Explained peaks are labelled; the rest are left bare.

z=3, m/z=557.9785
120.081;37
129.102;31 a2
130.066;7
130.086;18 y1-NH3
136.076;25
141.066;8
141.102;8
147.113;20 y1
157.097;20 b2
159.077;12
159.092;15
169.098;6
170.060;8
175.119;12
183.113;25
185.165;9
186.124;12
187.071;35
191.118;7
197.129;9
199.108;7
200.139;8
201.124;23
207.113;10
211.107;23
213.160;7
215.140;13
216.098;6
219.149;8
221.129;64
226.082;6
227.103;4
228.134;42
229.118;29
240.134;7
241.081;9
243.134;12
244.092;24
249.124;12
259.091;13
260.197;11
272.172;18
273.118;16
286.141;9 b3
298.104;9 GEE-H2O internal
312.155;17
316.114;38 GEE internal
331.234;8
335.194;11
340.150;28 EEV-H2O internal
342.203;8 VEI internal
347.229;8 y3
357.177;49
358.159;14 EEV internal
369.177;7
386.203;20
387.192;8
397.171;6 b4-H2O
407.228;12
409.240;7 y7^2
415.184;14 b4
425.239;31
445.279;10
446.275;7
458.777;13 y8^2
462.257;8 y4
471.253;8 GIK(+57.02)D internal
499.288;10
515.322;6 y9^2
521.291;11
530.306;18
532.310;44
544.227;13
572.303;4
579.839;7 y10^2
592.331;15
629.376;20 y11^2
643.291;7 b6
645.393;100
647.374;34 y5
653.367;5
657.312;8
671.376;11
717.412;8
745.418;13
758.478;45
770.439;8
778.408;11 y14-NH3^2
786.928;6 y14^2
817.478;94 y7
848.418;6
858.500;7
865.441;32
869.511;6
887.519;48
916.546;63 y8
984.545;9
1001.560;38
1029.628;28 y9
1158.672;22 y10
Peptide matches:
1) VGEEVEIVGIK(+57.02)DTVK: 85%
Calculated monoisotopic mass: 1670.9091 Da
Observed mass: 1670.914 Da
Residues the ladder does not order: G9-I10, T13-V14

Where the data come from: Digested with trypsin. Spectra were acquired by HCD fragmentation; the instrument was Q Exactive HF.